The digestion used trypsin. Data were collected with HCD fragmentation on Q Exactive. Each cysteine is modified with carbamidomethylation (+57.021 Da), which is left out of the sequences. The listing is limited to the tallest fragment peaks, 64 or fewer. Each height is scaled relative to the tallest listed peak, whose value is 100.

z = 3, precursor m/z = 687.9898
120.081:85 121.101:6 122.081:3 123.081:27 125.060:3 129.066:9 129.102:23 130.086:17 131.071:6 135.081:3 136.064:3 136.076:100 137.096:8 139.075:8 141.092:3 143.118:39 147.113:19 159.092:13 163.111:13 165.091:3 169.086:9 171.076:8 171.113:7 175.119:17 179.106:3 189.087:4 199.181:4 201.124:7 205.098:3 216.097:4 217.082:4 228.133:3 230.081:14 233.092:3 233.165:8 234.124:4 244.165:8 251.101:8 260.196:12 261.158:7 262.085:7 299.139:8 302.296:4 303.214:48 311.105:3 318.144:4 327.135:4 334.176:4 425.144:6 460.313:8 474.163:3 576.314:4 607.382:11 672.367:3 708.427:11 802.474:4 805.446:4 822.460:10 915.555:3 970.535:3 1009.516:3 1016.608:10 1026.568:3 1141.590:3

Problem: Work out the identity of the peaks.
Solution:
120.081,imm F
129.102,y1-H2O
130.086,y1-NH3
136.076,imm Y
143.118,a2
147.113,y1
171.113,b2
201.124,internal SI
205.098,internal GF
216.097,internal NT
260.196,y2
262.085,internal M(+15.99)N
299.139,internal YY-CO
311.105,internal YM(+15.99)
327.135,internal YY
334.176,b3
460.313,y4
607.382,y5
708.427,y6
805.446,y7-NH3
1026.568,y9
1141.590,y10

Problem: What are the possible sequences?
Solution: GIYYM(+15.99)NYDGFNTFSILK (confidence 99%)

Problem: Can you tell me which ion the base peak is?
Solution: Ion imm Y is the peak at m/z 136.076: the immonium ion of tyrosine.